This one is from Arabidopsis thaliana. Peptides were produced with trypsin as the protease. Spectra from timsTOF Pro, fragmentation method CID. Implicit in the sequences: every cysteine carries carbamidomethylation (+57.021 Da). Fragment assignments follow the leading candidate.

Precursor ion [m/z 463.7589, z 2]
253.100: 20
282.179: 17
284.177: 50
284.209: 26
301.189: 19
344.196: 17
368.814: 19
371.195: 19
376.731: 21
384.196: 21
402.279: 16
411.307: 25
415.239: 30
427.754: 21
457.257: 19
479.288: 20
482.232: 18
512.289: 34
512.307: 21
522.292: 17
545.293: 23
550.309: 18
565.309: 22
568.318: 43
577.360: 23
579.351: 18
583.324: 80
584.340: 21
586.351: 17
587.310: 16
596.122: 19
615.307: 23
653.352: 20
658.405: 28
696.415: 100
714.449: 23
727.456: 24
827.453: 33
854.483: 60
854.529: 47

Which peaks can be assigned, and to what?
ion	m/z
y2	284.18
y4	512.29
y5	583.32
y6	696.42
y7	827.45
b3	344.20
b4	415.24
y5-H2O	565.31

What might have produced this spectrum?
VMIALDHK
Reliability: high

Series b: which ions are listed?
b3 and b4.

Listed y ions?
y2, y4, y5, y6 and y7.

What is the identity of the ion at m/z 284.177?
For m/z 284.177, the assignment is y2: the last 2 residues (HK), charge 1+.